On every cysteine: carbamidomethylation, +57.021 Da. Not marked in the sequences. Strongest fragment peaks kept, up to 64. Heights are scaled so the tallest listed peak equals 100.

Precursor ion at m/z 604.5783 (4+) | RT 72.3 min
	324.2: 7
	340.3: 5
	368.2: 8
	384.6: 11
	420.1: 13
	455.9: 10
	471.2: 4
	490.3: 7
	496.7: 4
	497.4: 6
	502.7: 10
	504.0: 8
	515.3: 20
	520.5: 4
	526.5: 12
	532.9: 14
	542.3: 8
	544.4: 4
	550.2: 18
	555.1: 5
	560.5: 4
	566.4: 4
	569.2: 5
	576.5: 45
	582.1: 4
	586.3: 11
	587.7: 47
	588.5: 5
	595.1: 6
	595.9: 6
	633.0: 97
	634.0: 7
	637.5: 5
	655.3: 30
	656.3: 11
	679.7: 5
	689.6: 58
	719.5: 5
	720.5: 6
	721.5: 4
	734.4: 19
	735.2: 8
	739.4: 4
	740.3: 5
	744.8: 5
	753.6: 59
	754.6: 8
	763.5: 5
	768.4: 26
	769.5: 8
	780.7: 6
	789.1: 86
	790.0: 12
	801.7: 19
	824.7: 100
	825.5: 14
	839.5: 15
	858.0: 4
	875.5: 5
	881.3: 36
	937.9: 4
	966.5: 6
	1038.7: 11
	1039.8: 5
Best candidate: AGAVN[Deamidated]AGLLAAQILSAFDEDLARK
Chance of being right: 0.85
PTMs: deamidation on N5
Elemental formula: C106H175N29O35
Bonds covered: 9 of 23
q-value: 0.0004
Protein: N5-carboxyaminoimidazole ribonucleotide mutase (purE, P12044)
Protein positions: 119-142
Measured neutral mass: 2414.284 Da
Residues whose order the peaks leave open: A1-G7, A16-K24
Annotation: [(824.7, "y15++"), (633.0, "b14++"), (789.1, "y14++"), (753.6, "y13++"), (689.6, "y12++"), (587.7, "y16+++"), (576.5, "b13++"), (881.3, "y16++"), (655.3, "b8"), (768.4, "b9"), (550.2, "y15+++"), (839.5, "b10"), (532.9, "y9++"), (526.5, "y14+++"), (656.3, "b8 iso1"), (1038.7, "b12"), (455.9, "b11++"), (502.7, "y13+++"), (769.5, "b9 iso1"), (542.3, "b7"), (1039.8, "b12 iso1")]

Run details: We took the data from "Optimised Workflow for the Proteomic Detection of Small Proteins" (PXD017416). The biological source of the sample is Bacillus subtilis subsp. subtilis str. 168. The sample: strain: 168 trp+; material: cells (intracellular proteins); extract: Lys-C digest; method: LTQ Orbitrap Elite, CID. The peptide ions were fragmented by CID. Fragment masses are of low resolution, good to about 0.5 m/z.